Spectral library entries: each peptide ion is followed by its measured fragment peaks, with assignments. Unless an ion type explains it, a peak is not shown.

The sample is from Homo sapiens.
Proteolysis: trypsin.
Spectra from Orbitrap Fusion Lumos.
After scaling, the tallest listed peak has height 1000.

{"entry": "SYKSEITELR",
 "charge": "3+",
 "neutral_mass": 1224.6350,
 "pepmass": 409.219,
 "mass": [102.054,136.076,158.092,175.120,203.103,223.108,231.097,271.177,288.203,292.167,399.236,417.247,448.216,458.261,466.228,500.282,518.294,577.260,595.274,708.353,847.451],
 "i": [145,287,95,504,71,534,94,106,869,67,96,513,88,57,121,79,1000,212,383,83,192],
 "ann": ["E immonium","Y immonium","y_1-NH3","y_1","internal-TE-CO","a_2","internal-TE","y_2-NH3","y_2","internal-YK","y_3-H2O","y_3","b_4-H2O","internal-KSEI","b_4","y_4-H2O","y_4","b_5-H2O","b_5","b_6","y_7"]}
Estimated confidence: 99%

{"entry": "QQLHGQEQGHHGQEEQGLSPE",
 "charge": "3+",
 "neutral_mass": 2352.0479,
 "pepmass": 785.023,
 "mass": [110.072,148.061,157.098,185.093,227.102,239.115,240.098,245.114,257.125,332.146,352.201,370.211,489.261,490.244,507.266,675.323,724.334,724.830,788.857,789.351,804.363,853.377,853.873,862.382,917.408,917.905,926.416,932.422,945.923,946.413,954.923,988.457,1002.457,1002.958,1011.466,1045.977,1046.474,1054.973,1055.483,1143.524,1263.575],
 "i": [39,27,34,60,20,22,23,1000,35,172,20,19,18,44,18,19,18,40,18,54,26,39,70,52,26,85,29,33,57,181,58,26,33,81,45,62,136,25,57,21,25],
 "ann": ["H immonium","y_1","internal-SP-CO","internal-SP","y_2-H2O","b_2-H2O","b_2-NH3","y_2","b_2","y_3","b_3-H2O","b_3","b_4-H2O","b_4-NH3","b_4","b_6-NH3","b_13-H2O(2+)","b_13-NH3(2+)","b_14-H2O(2+)","b_14-NH3(2+)","b_7-NH3","b_15-H2O(2+)","b_15-NH3(2+)","b_15(2+)","b_16-H2O(2+)","b_16-NH3(2+)","b_16(2+)","b_8-NH3","b_17-H2O(2+)","b_17-NH3(2+)","b_17(2+)","b_9-H2O","b_18-H2O(2+)","b_18-NH3(2+)","b_18(2+)","b_19-H2O(2+)","b_19-NH3(2+)","b_19(2+)","b_19(2+) M+1","b_10","b_11-NH3"]}
Estimated confidence: 99%